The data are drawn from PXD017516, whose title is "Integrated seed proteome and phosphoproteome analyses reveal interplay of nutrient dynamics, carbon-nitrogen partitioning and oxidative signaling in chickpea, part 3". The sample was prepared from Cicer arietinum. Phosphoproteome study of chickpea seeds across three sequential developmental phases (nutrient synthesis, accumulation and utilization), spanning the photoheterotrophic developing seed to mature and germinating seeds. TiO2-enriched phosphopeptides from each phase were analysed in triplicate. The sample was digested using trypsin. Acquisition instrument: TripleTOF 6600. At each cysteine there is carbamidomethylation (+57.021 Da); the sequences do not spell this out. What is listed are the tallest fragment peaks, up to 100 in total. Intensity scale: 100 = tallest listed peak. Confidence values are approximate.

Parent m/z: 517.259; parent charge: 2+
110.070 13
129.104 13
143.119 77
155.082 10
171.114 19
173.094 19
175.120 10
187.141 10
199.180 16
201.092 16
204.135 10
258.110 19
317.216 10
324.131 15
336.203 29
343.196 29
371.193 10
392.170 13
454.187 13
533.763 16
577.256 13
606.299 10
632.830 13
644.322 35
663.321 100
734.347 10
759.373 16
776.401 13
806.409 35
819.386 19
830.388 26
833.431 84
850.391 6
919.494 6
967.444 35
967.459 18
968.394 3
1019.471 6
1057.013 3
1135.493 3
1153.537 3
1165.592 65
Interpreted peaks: 173.09: a2; 175.12: y1; 258.11: b3; 343.20: a4; 371.19: b4; 392.17: y3; 606.30: y5; 663.32: y6; 759.37: y7-17; 776.40: y7; 833.43: y8
First choice: AEGIGTICGR, probability 0.99
Molecular formula: C41H72N14O15S | Monoisotopic mass: 1032.5022 Da | Backbone bonds with an ion: 6 of 9 | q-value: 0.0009 | Residues the ladder does not order: A1-E2, T6-I7, C8-G9